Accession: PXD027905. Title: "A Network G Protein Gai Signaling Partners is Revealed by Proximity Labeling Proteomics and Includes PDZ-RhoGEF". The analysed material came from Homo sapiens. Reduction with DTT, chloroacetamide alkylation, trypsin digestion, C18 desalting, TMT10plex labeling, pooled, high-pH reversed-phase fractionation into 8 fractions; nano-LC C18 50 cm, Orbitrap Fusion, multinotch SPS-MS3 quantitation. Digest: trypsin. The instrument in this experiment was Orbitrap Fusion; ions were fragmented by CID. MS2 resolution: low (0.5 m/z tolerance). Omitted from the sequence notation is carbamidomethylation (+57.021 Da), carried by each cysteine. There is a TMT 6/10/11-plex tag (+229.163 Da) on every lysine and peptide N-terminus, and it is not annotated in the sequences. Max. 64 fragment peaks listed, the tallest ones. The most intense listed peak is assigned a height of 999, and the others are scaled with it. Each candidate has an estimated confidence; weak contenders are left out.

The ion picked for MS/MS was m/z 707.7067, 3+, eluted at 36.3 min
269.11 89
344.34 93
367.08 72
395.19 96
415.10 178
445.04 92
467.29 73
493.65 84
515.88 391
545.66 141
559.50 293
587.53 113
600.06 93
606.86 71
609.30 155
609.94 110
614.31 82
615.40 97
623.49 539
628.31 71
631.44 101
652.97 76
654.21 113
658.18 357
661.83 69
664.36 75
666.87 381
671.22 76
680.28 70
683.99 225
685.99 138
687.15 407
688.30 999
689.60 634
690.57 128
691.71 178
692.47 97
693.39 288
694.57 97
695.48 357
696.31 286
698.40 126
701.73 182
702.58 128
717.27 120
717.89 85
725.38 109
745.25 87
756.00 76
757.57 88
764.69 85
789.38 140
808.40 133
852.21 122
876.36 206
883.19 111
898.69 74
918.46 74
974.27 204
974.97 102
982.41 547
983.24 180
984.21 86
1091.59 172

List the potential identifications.
KQNSNSQSTPGSSGQR
Conf.: confident

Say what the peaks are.
688.30 y7, 623.49 b7++, 515.88 b5++, 666.87 b8++, 559.50 b6++ or a1, 876.36 y9, 974.27 b15++, 701.73 parent-H2O+++, 1091.59 y11, 789.38 y8, 698.40 b2-NH3, 717.27 b9++, 587.53 b1, 395.19 y8++, 671.22 y7-NH3, 898.69 b4-H2O

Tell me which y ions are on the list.
y7, y8, y9 and y11.

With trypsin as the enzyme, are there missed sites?
Yes; the enzyme missed 1, after K1.